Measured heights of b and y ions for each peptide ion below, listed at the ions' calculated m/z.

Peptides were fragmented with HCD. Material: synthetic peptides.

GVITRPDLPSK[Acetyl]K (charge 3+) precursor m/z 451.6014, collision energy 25
598.854[100] [y_10^2]
542.311[34] [y_9^2]
157.097[8] [b_2]
501.303[7] [y_4]
251.155[4] [y_4^2]
491.788[3] [y_8^2]
614.387[3] [y_5]
147.113[2] [y_1]
826.467[2] [y_7]
270.181[1] [b_3]
317.218[1] [y_2]
404.250[1] [y_3]
739.410[1] [b_7]

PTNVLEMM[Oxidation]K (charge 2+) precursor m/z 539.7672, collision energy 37
313.151[100] [b_3]
294.148[96] [y_2]
425.189[96] [y_3]
199.108[82] [b_2]
667.315[72] [y_5]
554.231[58] [y_4]
412.219[56] [b_4]
147.113[36] [y_1]
880.427[33] [y_7]
981.474[31] [y_8]
766.384[24] [y_6]
654.346[22] [b_6]
525.303[13] [b_5]
491.241[9] [y_8^2]
785.386[3] [b_7]

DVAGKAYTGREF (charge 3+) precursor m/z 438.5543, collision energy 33
843.400[100] [y_7]
772.362[79] [y_6]
215.103[66] [b_2]
550.280[57] [y_10^2]
609.299[53] [y_5]
508.251[34] [y_4]
486.251[32] [y_8^2]
514.762[24] [y_9^2]
166.086[14] [y_1]
542.293[4] [b_6]
286.140[3] [b_3]
305.153[3] [y_5^2]
451.230[3] [y_3]
432.217[2] [b_9^2]
971.495[2] [y_8]
226.119[1] [y_3^2]
295.129[1] [y_2]
386.685[1] [y_6^2]
510.267[1] [b_10^2]

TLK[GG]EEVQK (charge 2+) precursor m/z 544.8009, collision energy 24
874.463[100] [y_6]
437.735[66] [y_6^2]
632.325[46] [y_5]
215.139[29] [b_2]
457.277[23] [b_3]
494.277[17] [y_7^2]
147.113[16] [y_1]
942.489[16] [b_7]
275.171[9] [y_2]
814.430[8] [b_6]
374.240[7] [y_3]
715.362[6] [b_5]
503.282[4] [y_4]

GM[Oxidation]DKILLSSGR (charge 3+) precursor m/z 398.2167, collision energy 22
406.204[100] [y_4]
674.354[56] [b_6]
519.289[44] [y_5]
561.270[39] [b_5]
319.172[18] [y_3]
448.186[8] [b_4]
494.793[8] [y_9^2]
203.606[7] [y_4^2]
260.148[6] [y_5^2]
632.373[6] [y_6]
337.681[5] [b_6^2]
787.438[5] [b_7]
232.140[4] [y_2]
394.223[3] [b_7^2]
205.064[2] [b_2]
175.119[1] [y_1]
320.091[1] [b_3]
745.457[1] [y_7]

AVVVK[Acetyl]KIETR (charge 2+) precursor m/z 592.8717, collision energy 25
507.819[100] [y_8^2]
915.562[48] [y_7]
816.494[40] [y_6]
276.167[37] [y_2]
270.181[35] [b_3]
458.285[29] [y_7^2]
1014.631[28] [y_8]
646.388[25] [y_5]
171.113[21] [b_2]
539.355[20] [b_5]
518.293[19] [y_4]
408.751[11] [y_6^2]
405.209[10] [y_3]
909.577[9] [b_8]
780.534[8] [b_7]
175.119[6] [y_1]